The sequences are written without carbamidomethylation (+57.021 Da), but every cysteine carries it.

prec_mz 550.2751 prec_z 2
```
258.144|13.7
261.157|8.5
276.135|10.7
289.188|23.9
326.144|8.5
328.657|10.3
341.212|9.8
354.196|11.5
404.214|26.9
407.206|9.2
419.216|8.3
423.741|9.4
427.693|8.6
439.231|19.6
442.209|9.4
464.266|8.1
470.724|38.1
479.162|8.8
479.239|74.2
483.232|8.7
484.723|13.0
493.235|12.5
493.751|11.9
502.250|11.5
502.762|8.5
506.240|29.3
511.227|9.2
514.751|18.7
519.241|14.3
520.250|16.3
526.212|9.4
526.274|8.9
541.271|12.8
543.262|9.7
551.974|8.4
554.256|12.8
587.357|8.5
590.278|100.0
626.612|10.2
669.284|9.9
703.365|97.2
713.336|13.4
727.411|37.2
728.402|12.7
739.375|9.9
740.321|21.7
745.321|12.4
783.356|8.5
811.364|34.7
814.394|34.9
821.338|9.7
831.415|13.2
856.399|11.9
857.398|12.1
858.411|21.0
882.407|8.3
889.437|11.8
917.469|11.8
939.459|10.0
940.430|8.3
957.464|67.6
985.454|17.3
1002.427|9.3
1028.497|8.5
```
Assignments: 590.278 = y6 | 703.365 = y7 | 479.239 = y10^2 | 957.464 = y10 | 470.724 = y10-NH3^2 | 814.394 = y8-NH3 | 811.364 = b9 | 506.240 = y11-NH3^2 | 404.214 = y4 | 289.188 = y3 | 514.751 = y11^2 | 519.241 = y5 | 831.415 = y8 | 541.271 = prec-H2O^2 | 493.235 = b6-NH3 | 939.459 = y10-H2O | 442.209 = y9-NH3^2 | 407.206 = y8-H2O^2 | 326.144 = AGS[Dehydrated]Q internal | 1028.497 = y11 | 882.407 = b10 | 940.430 = y10-NH3
Candidate sequences: {"AAGS[Dehydrated]QLADDAAK": "90%"}
Mods: dehydration on S4; Chemical formula: C45H74N14O18; Order taken from the database: G3-S4, A11-K12

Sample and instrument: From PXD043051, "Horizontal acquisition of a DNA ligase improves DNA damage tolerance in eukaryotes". The sample was obtained from Adineta vaga. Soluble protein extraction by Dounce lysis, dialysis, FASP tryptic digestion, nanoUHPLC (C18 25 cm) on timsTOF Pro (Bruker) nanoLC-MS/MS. Sample conditions: material: whole animal soluble protein extract. Digestion of the proteins employed trypsin. Instrument = timsTOF Pro.